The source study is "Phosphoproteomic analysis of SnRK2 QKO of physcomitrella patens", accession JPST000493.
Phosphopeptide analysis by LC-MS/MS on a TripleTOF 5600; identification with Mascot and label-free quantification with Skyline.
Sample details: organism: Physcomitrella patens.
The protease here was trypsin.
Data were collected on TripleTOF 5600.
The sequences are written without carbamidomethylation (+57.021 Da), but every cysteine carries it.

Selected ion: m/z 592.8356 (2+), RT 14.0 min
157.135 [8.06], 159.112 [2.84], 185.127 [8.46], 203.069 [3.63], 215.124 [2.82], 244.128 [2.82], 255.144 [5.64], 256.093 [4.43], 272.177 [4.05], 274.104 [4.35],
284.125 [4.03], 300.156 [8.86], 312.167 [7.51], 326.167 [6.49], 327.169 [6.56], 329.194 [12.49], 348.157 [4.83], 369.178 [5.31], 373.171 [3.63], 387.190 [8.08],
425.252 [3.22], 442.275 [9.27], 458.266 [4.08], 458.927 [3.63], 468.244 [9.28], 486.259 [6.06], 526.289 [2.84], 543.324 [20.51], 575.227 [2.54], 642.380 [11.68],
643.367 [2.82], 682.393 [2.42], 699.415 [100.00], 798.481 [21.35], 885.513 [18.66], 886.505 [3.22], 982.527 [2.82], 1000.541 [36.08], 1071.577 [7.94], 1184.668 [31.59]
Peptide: LADSVGVTLGPR
Confidence: 0.99
Elemental formula: C51H89N15O17
Monoisotopic mass: 1183.6561 Da
Precursor error: +0.5 ppm
Backbone bonds with an ion: 9 of 11
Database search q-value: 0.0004
Stretches of unproven order: G6-V7, P11-R12
Fragment ions:
272.18	y2
329.19	y3
442.28	y4
543.32	y5
699.42	y7
798.48	y8
885.51	y9
1000.54	y10
1071.58	y11
185.13	b2
300.16	b3
387.19	b4
486.26	b5
255.14	y2-NH3
312.17	y3-NH3
425.25	y4-NH3
682.39	y7-NH3
982.53	y10-H2O
369.18	b4-H2O
468.24	b5-H2O
157.14	a2
1184.67	precursor
244.13	internal-SVG
256.09	internal-ADS-H2O
274.10	internal-ADS
373.17	internal-ADSV